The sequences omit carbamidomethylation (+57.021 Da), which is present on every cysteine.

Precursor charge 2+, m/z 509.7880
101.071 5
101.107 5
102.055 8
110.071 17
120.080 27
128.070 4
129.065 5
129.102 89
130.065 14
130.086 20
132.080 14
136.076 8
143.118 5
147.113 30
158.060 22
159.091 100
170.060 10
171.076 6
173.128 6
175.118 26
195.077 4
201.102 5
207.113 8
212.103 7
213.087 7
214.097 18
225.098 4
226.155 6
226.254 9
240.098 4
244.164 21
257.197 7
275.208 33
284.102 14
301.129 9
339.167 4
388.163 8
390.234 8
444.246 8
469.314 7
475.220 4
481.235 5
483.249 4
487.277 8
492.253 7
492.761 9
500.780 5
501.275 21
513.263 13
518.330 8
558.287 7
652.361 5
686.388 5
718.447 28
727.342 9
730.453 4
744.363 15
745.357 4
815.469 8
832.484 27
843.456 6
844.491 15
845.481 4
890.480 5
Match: WNSKEVKK (confident)
Modified residues: none
Formula: C46H75N13O13
Precursor mass error: +0.7 ppm
Matched intensity: 53%
Backbone bonds with an ion: 5 of 7
Measured neutral mass: 1017.561 Da
Residues whose order the peaks leave open: K4-V6
Identified fragments: 159.091: imm. W | 129.102: y1-H2O | 275.208: y2 | 147.113: y1 | 718.447: y6 | 832.484: y7 | 501.275: precursor-NH3(2+) | 130.086: y1-NH3 | 744.363: b6 | 284.102: b2-NH3 | 727.342: b6-NH3 | 301.129: b2 | 815.469: y7-NH3 | 388.163: b3 | 102.055: imm. E | 444.246: int SKEV | 257.197: y2-H2O | 101.107: imm. K | 500.780: precursor-H2O(2+)

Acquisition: Proteins were proteolysed with trypsin. The data come from Orbitrap Exploris 480.